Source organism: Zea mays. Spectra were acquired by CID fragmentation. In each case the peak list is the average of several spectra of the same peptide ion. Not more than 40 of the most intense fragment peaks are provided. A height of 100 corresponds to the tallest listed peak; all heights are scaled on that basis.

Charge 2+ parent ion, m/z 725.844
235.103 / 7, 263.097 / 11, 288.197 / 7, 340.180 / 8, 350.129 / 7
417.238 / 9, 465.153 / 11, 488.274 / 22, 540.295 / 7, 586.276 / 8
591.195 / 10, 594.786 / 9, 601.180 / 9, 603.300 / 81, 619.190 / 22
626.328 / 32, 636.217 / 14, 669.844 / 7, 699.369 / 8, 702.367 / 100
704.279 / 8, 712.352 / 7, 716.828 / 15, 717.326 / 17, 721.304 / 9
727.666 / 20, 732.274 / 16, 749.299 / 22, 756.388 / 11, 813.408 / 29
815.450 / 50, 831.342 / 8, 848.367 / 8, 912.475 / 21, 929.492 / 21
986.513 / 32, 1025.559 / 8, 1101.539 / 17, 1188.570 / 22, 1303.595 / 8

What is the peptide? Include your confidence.
FDSDGNLVDAEIR
Reliability: 99%
Could also be: none in contention

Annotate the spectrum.
a2: 235.103
b2: 263.097
y2: 288.197
b3: 350.129
y3: 417.238
b4: 465.153
y4: 488.274
y5-NH3: 586.276
y11++: 594.786
y5: 603.300
b6-NH3: 619.190
b6: 636.217
y6: 702.367
precursor-H2O++: 716.828
precursor-NH3++: 717.326
a7: 721.304
b7-NH3: 732.274
b7: 749.299
y7: 815.450
b8-NH3: 831.342
b8: 848.367
y8-NH3: 912.475
y8: 929.492
y9: 986.513
y10: 1101.539
y11: 1188.570
y12: 1303.595

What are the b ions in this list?
b2, b3, b4, b6, b7 and b8.